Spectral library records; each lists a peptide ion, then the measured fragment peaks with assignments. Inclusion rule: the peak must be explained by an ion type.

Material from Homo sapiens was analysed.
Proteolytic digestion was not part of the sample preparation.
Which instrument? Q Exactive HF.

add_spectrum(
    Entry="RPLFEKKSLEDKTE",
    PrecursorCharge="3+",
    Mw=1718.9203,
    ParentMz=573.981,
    mz=np.array([120.081,130.050,148.060,231.099,249.108,450.278,568.310,615.358,643.359,663.367,672.368,736.417,771.442,782.409,821.387]),
    I=np.array([100.0,25.1,26.8,17.2,42.9,27.6,35.4,22.5,45.4,14.6,37.1,41.0,74.1,17.4,34.1]),
    assignment=["immonium F","y1-H2O","y1","y2-H2O","y2","b7++","precursor-NH3+++","a5","b5","b11-H2O++","b11++","b12++","b6","y13++","y7"]
)
Probability correct: 0.99

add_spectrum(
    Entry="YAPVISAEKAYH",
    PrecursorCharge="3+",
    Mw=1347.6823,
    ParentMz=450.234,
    mz=np.array([102.056,110.072,136.076,156.077,169.133,173.129,197.129,200.140,201.125,207.113,235.107,268.166,310.212,319.134,372.201,390.171,403.197,459.737,500.258,509.269,518.268,557.797,647.315,718.352,787.363,805.380,918.469,1017.533]),
    I=np.array([13.2,24.2,100.0,33.0,59.2,9.1,42.2,9.1,4.3,62.2,18.7,4.0,6.0,6.5,26.1,8.1,10.5,16.5,3.4,7.6,9.8,7.3,6.2,6.7,3.6,33.8,17.8,3.4]),
    assignment=["immonium E","immonium H","immonium Y","y1","int PV-CO","int IS-CO","int PV","int KA","int IS","a2","b2","int APV","int PVI","y2","y10+++","y3","y7++","y8++","y9-H2O++","y9++","y4","y10++","y5","y6","y7-H2O","y7","y8","y9"]
)
Probability correct: 0.99

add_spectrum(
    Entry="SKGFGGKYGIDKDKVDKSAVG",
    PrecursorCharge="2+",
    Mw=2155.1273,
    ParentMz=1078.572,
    mz=np.array([461.275,576.299,662.359,803.449,807.408,825.423,848.436,933.472,955.984,956.482,970.990,982.496,991.508,1032.029,1041.041,1069.542,1110.567,1331.680,1353.662,1481.739,1494.749,1580.815,1695.821]),
    I=np.array([27.2,12.1,19.3,13.1,11.9,8.8,19.7,11.3,10.6,13.7,19.5,12.2,41.1,11.8,100.0,40.6,27.2,11.3,15.6,7.7,12.2,9.3,18.0]),
    assignment=["y5","y6","b7","y8","b8-H2O","b8","b16++","y18-H2O++","b18++","b18++ 13C","y19++","b19-H2O++","b19++","b20-H2O++","b20++","precursor-H2O++","b11","y13","b13","b14","y14","b15","b16"]
)
Probability correct: 0.99

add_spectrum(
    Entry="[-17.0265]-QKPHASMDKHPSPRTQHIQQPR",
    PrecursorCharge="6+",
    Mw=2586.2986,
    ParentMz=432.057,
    mz=np.array([237.627,240.138,255.144,272.172,383.210,400.235,439.697,474.248,482.265,482.598,511.264,527.945,528.287,563.272,582.323,622.337,630.854,641.363,674.360,722.891,878.367]),
    I=np.array([19.1,21.4,13.7,48.5,14.6,41.6,19.8,32.0,77.9,81.9,35.4,18.9,100.0,17.8,18.0,13.8,62.9,25.5,34.9,56.5,17.5]),
    assignment=["b4++","b2","y2-NH3","y2","y3-NH3","y3","b8++","b4","y12+++","y12+++ 13C","y4-NH3","y13+++","y4","b10-H2O++","y9++","y10-NH3++","y10++","y5","y11++","y12++","b8"]
)
Probability correct: 0.99

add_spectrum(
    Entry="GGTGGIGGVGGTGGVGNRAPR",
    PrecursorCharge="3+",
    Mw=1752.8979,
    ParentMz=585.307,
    mz=np.array([159.075,175.119,198.087,216.098,255.105,312.130,330.139,343.212,425.214,442.250,482.241,521.281,541.286,549.792,579.303,599.328,627.838,638.330,647.340,653.350,656.348,712.893,741.405,769.915,866.463,1081.543]),
    I=np.array([2.4,1.7,4.3,5.2,4.6,9.7,4.1,2.2,7.9,2.2,2.2,3.8,3.3,22.7,2.7,7.4,20.7,2.0,7.1,3.5,100.0,14.9,17.6,16.4,2.3,2.1]),
    assignment=["int GT","y1","b3-H2O","b3","b4-H2O","b5-H2O","b5","y3","b6-H2O","y9++","b7-H2O","y11++","y12-NH3++","y12++","precursor-H2O+++","y13++","y14++","b9-H2O","y15-H2O++","y6-NH3","b9","y16++","y17++","y18++","y9-NH3","y12-NH3"]
)
Probability correct: 0.99